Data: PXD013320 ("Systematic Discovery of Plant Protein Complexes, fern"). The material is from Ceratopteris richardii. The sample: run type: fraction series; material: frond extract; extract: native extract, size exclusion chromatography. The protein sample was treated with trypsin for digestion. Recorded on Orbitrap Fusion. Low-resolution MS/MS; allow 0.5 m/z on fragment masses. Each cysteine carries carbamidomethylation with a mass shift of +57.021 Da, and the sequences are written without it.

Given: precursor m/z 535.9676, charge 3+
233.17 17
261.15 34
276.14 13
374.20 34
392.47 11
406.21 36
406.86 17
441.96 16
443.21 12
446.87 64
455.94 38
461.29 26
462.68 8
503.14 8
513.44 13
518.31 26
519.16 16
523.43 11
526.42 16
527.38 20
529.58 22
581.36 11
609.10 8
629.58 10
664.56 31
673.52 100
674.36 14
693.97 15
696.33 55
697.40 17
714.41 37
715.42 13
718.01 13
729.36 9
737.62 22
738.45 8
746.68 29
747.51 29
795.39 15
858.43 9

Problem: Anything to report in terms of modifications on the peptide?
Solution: No modification to report.

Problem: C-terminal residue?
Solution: K (lysine).

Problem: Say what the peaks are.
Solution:
ion	m/z
y5	581.36
y6 +D	696.33
y7 +V	795.39
y8²⁺ +P	446.87
y11²⁺ +KPV	609.10
y12²⁺ +E	673.52
b2 +LF	261.15
b4 +EK	518.31
b6 +PV	714.41
b7²⁺ +P	406.21
b8²⁺ +V	455.94
b9²⁺ +D	513.44
a2	233.17
b6+i	715.42

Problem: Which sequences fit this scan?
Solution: LFEKPVPVDTVFSK [very high]

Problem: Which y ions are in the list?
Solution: y5, y6, y7, y8, y11 and y12.

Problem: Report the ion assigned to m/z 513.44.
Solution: Ion b9²⁺ is the peak at m/z 513.44: the first 9 residues (LFEKPVPVD), charge 2+.

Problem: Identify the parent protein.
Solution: 60S ribosomal protein L3 (KP509_26G061200, A0A8T2RNJ2), residues 201 to 214.